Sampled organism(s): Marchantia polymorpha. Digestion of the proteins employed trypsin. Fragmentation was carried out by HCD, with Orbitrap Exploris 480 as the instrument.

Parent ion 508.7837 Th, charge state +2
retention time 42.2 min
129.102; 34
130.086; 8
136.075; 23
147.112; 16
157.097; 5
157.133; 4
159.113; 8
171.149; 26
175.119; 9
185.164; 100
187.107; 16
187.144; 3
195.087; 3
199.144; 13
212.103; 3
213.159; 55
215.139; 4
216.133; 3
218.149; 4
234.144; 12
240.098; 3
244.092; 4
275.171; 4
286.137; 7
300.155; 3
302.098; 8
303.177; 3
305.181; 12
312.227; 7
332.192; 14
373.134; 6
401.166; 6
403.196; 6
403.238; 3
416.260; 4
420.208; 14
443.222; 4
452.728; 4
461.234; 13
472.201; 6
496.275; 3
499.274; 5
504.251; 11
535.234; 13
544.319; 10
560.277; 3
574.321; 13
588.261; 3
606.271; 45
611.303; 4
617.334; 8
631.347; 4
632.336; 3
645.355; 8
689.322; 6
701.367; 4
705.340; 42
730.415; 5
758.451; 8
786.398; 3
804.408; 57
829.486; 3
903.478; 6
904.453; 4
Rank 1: LVVVADDASK
Estimated confidence: 0.99
Elemental formula: C44H77N11O16 | Mass error: -2.1 ppm | Bonds covered: 9 of 9 | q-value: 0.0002 | Observed mass: 1015.553 Da | Order not fixed by the main ion series: none
Annotation:
129.102; 34 [y1-H2O]
130.086; 8 [y1-NH3]
136.075; 23 [?]
147.112; 16 [y1]
157.097; 5 [?]
157.133; 4 [?]
159.113; 8 [?]
171.149; 26 [internal VV-CO]
175.119; 9 [?]
185.164; 100 [a2]
187.107; 16 [?]
187.144; 3 [?]
195.087; 3 [?]
199.144; 13 [internal VV]
212.103; 3 [?]
213.159; 55 [b2]
215.139; 4 [?]
216.133; 3 [y2-H2O]
218.149; 4 [?]
234.144; 12 [y2]
240.098; 3 [?]
244.092; 4 [?]
275.171; 4 [?]
286.137; 7 [internal VAD]
300.155; 3 [?]
302.098; 8 [internal ADD]
303.177; 3 [?]
305.181; 12 [y3]
312.227; 7 [b3]
332.192; 14 [?]
373.134; 6 [internal ADDA]
401.166; 6 [internal VADD]
403.196; 6 [?]
403.238; 3 [?]
416.260; 4 [?]
420.208; 14 [y4]
443.222; 4 [?]
452.728; 4 [?]
461.234; 13 [?]
472.201; 6 [?]
496.275; 3 [?]
499.274; 5 [?]
504.251; 11 [?]
535.234; 13 [y5]
544.319; 10 [?]
560.277; 3 [?]
574.321; 13 [?]
588.261; 3 [y6-H2O]
606.271; 45 [y6]
611.303; 4 [?]
617.334; 8 [?]
631.347; 4 [?]
632.336; 3 [?]
645.355; 8 [?]
689.322; 6 [?]
701.367; 4 [?]
705.340; 42 [y7]
730.415; 5 [?]
758.451; 8 [?]
786.398; 3 [y8-H2O]
804.408; 57 [y8]
829.486; 3 [?]
903.478; 6 [y9]
904.453; 4 [?]
Probable second peptide in the scan: LKETYNEALEGGAK/3 at m/z 508.26, with y2 218.149, y3 275.171, y4 332.192, y5 461.234, y6 574.321, y7 645.355